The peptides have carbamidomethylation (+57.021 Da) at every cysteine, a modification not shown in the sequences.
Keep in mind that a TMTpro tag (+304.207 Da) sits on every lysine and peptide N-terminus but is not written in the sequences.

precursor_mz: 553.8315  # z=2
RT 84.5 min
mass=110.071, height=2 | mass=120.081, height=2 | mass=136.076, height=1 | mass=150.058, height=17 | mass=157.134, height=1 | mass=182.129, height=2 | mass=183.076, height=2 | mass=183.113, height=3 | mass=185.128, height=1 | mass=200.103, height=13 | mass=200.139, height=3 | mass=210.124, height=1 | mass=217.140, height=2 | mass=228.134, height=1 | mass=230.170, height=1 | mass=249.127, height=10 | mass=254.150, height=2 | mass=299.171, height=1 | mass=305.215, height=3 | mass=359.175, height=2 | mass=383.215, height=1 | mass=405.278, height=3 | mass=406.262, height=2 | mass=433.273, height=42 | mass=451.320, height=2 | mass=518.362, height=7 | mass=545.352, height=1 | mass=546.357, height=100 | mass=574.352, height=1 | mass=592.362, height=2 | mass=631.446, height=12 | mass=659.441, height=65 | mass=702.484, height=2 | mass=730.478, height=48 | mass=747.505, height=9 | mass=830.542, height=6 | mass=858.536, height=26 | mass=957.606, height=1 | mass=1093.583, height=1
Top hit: QLIAQVM (confidence 99%)
Modified residues: only the fixed ones
Calculated mass: 1105.6490 Da
Mass error: -0.5 ppm
Matched intensity: 91%
Cleavages seen: 6 of 6
Observed mass: 1105.648 Da
Peptide ends: one end was not made by the enzyme
Residues whose order the peaks leave open: none
Fragment annotation:
- y1, 150.058
- int(IA-CO), 157.134
- int(IA), 185.128
- int(AQ), 200.103
- int(QV-CO), 200.139
- int(QV), 228.134
- y2, 249.127
- int(AQV), 299.171
- tag ion, 305.215
- y3-H2O, 359.175
- a1, 405.278
- b1, 433.273
- a2, 518.362
- b2, 546.357
- a3, 631.446
- b3, 659.441
- a4, 702.484
- b4, 730.478
- a5, 830.542
- b5, 858.536
- b6, 957.606

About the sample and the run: Sample species: Rattus norvegicus. Sample details: material: hippocampus; time: aged (70 weeks old at start); tmt mix: ethanol gavage and water gavage rats; fraction: 8. Digested with trypsin. Instrument: Q Exactive HF.